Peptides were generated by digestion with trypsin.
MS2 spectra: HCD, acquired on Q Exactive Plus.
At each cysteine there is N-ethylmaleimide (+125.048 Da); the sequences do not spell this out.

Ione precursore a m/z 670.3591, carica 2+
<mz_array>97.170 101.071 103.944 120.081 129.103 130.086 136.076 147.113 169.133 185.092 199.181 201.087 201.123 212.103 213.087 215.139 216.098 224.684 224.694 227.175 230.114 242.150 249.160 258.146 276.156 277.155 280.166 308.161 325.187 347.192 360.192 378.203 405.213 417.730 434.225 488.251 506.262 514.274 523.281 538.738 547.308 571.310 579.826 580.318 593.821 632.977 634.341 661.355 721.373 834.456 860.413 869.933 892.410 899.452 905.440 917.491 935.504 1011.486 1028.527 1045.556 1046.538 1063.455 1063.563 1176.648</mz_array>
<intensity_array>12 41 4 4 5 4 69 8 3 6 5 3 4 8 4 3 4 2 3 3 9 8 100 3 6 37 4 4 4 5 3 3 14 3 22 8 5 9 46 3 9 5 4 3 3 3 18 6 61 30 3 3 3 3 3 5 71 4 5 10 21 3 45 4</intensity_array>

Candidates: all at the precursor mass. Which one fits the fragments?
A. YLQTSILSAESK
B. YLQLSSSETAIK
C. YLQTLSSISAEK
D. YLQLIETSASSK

C.

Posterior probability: 99%
Annotation:
mz,ion
101.071,imm. Q
129.103,y1-H2O
130.086,y1-NH3
136.076,imm. Y
147.113,y1
201.087,int(AE)
201.123,int(LS)
212.103,int(QT-H2O)
215.139,int(TL)
230.114,int(QT)
242.150,int(LQ)
249.160,a2
258.146,y2-H2O
276.156,y2
277.155,b2
347.192,y3
405.213,b3
417.730,y8²⁺
434.225,y4
488.251,b4-H2O
506.262,b4
523.281,y10-H2O²⁺
547.308,y5
579.826,y11-H2O²⁺
580.318,y11-NH3²⁺
634.341,y6
661.355,prec-H2O²⁺
721.373,y7
834.456,y8
917.491,y9-H2O
935.504,y9
1045.556,y10-H2O
1063.563,y10
1176.648,y11